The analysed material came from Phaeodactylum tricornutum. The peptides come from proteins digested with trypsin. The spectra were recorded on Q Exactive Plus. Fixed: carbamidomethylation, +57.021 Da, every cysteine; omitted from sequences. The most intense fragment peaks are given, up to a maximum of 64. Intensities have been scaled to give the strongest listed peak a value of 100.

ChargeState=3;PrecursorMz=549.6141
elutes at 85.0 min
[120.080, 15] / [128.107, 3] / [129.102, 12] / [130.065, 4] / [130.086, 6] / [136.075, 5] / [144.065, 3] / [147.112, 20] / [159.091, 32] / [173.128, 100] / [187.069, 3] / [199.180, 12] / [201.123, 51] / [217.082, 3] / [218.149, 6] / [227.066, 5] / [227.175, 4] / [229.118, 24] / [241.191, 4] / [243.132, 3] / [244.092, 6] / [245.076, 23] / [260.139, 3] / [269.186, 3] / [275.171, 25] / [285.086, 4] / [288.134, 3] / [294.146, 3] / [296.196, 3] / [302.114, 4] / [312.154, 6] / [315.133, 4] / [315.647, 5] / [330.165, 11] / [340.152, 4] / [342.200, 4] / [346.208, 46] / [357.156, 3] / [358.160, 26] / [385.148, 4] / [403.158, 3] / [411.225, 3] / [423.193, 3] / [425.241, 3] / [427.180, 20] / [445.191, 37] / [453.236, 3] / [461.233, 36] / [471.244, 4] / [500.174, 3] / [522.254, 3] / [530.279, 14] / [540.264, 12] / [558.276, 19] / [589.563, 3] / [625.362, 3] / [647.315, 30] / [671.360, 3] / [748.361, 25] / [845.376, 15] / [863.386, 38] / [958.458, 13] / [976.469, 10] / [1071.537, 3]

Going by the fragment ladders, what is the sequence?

The precursor m/z of 549.6141 at charge 3+ translates to a neutral mass of 1645.820 Da.

y ladder, starting at 19.018 for water plus a proton, read from the C-terminus:
y1 147.112: +128.094 = K
y2 218.149: +71.037 = A
y3 275.171: +57.022 = G
y4 346.208: +71.037 = A
y5 461.233: +115.025 = D
y6 647.315: +186.082 = W
y7 748.361: +101.046 = T
y8 863.386: +115.025 = D
y9 976.469: +113.083 = L/I
Gap from the last y ion to MH+: 670.36 = a gap that this step does not resolve

b series, reading in from the N-terminus, initial value a proton (1.007):
b2 201.123: +200.116 = a gap (could be L/I + S, or T + V, in either order)
b3 330.165: +129.042 = E
b4 445.191: +115.026 = D
b5 558.276: +113.085 = L/I
b6 671.360: +113.084 = L/I

The steps fix <200.116>EDLLLDTWDAGAK, where a mass stands for residues that they leave open. Read L as L or I.

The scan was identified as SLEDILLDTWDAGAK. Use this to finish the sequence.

The gap of 200.116 is SL, calculated 200.116.
The peptide's calculated mass is 1645.820 Da.

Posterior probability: 0.99
Labelled peaks:
* 129.102 = y1-H2O
* 130.086 = y1-NH3
* 147.112 = y1
* 159.091 = imm W
* 173.128 = a2
* 187.069 = int DA
* 199.180 = int IL-CO
* 201.123 = b2
* 217.082 = int DT
* 218.149 = y2
* 227.066 = int ED-H2O
* 227.175 = int IL
* 229.118 = int DI
* 243.132 = int LE
* 244.092 = int DAG
* 245.076 = int ED
* 260.139 = int TW-CO
* 275.171 = y3
* 288.134 = int TW
* 302.114 = int WD
* 312.154 = b3-H2O
* 315.647 = y6-NH3²⁺
* 330.165 = b3
* 340.152 = int LED-H2O
* 342.200 = int DIL
* 346.208 = y4
* 358.160 = int LED
* 385.148 = int DTW-H2O
* 403.158 = int DTW
* 423.193 = y8-H2O²⁺
* 427.180 = b4-H2O
* 445.191 = b4
* 461.233 = y5
* 471.244 = int LEDI
* 530.279 = a5
* 540.264 = b5-H2O
* 558.276 = b5
* 647.315 = y6
* 671.360 = b6
* 748.361 = y7
* 845.376 = y8-H2O
* 863.386 = y8
* 958.458 = y9-H2O
* 976.469 = y9
* 1071.537 = y10-H2O